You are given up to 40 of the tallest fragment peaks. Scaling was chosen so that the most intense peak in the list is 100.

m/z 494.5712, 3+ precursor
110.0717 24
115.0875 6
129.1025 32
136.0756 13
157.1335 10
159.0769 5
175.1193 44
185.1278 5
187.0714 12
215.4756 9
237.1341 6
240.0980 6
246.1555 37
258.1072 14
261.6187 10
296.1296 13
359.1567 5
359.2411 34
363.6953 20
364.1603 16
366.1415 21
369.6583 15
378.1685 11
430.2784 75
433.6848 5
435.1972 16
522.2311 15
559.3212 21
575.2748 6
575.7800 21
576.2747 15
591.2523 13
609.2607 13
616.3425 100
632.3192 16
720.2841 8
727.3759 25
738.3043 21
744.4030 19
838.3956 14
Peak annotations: 175.1193: y1 +R, 246.1555: y2 +A, 359.2411: y3 +L, 430.2784: y4 +A, 559.3212: y5 +E, 616.3425: y6 +G, 744.4030: y7 +Q, 364.1603: b3 +PEH, 435.1972: b4 +A, 522.2311: b5 +S, 261.6187: b5²⁺, 609.2607: b6 +S, 738.3043: b7 +E, 369.6583: b7²⁺, 433.6848: b8²⁺ +Q, 727.3759: y7-NH3, 363.6953: y7-H2O²⁺, 591.2523: b6-H2O, 296.1296: b6-H2O²⁺, 157.1335: int(AL-CO), 159.0769: int(AS), 185.1278: int(AL), 187.0714: int(GE), 240.0980: int(EQ-H2O), 258.1072: int(EQ), 110.0717: H immonium
Best hit: PEHASSEQGEALAR (very high, 99%)
Modified residues: none
Calculated mass: 1480.6906 Da
Share of listed intensity explained: 76%
Backbone bonds with an ion: 11 of 13
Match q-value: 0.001
Protein: Transcription termination/antitermination protein NusG (nusG, Q0RRT7)
Position in protein: 5-18
Peptide ends: one end was not made by the enzyme
Order taken from the database: P1-H3

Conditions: The sample is from Frankia alni ACN14a. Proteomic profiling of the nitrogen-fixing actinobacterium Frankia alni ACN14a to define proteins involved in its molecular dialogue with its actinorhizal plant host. The sample: strain: ACN14a. Proteins were cut into peptides with trypsin. The experiment used Q Exactive as its mass spectrometer.